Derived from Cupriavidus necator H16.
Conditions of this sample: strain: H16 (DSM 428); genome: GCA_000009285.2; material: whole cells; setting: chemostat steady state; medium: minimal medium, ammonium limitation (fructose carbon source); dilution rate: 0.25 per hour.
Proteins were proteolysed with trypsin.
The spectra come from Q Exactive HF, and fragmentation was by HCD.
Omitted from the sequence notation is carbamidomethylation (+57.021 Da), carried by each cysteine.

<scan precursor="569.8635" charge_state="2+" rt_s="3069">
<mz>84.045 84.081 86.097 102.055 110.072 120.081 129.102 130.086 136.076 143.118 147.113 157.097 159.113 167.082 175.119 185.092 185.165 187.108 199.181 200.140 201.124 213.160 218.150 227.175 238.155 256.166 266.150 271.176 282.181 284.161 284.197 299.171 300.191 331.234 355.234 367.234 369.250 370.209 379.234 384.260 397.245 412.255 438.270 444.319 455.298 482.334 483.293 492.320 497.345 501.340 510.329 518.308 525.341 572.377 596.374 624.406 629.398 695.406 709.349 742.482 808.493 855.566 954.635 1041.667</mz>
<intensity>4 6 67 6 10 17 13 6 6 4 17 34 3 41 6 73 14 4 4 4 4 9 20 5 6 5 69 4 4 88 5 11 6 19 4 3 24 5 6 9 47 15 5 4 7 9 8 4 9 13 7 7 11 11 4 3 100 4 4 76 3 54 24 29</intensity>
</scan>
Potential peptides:
1. PSVLLGAGLLAK (99%)
Chemical formula: C53H95N13O14; Calculated mass: 1137.7121 Da; Mass error: +0.3 ppm; Matched intensity: 86%; Protein match: Aconitate hydratase (acnA, Q0K8F1); Neutral mass: 1137.712 Da; Residues the ladder does not order: none
Labelled peaks:
ion	m/z
immonium K-NH3	84.081
immonium L/I	86.097
y1-H2O	129.102
y1-NH3	130.086
y1	147.113
a2	157.097
internal SV-CO	159.113
b2-H2O	167.082
b2	185.092
internal VL-CO	185.165
internal SV	187.108
internal LL-CO	199.181
y2-H2O	200.140
y2-NH3	201.124
internal VL	213.160
y2	218.150
internal LL	227.175
a3	256.166
b3-H2O	266.150
internal SVL-H2O	282.181
b3	284.161
internal LLG	284.197
internal LGAG	299.171
internal SVL	300.191
y3	331.234
internal LLGA	355.234
a4	369.250
b4-H2O	379.234
b4	397.245
y4	444.319
a5	482.334
b5-H2O	492.320
y5	501.340
b5	510.329
y6	572.377
y7	629.398
b8	695.406
y8	742.482
b9	808.493
y9	855.566
y10	954.635
y11	1041.667